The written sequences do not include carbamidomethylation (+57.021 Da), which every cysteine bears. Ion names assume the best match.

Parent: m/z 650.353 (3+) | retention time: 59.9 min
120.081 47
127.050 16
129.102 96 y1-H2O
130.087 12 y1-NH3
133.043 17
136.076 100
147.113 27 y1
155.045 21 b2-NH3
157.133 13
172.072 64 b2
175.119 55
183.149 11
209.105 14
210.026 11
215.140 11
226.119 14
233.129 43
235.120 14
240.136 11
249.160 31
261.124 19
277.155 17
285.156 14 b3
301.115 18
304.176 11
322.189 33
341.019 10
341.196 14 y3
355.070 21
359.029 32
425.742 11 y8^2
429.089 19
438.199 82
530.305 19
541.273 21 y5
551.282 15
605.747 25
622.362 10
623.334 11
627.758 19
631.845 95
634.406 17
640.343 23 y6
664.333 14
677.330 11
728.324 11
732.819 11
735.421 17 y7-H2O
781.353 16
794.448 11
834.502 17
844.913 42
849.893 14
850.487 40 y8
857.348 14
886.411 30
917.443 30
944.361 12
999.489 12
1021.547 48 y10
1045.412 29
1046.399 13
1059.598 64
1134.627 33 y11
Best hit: GNLSTSAAILGNPLVAEHGK
Estimated probability: 90%
Not ruled out: none
Modified residues: none; Explained intensity: 26%; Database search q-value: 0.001; Organism: Dicentrarchus labrax; Peptide ends: one end was not made by the enzyme

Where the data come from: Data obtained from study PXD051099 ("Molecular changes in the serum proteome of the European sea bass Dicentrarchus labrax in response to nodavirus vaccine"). Origin (species): Dicentrarchus labrax. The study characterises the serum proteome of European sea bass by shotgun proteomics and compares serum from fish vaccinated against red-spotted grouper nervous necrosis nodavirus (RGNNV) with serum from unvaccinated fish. Conditions of this sample: material: blood serum. Proteolysis was carried out with trypsin. Tandem mass spectra were obtained on Orbitrap Exploris 480.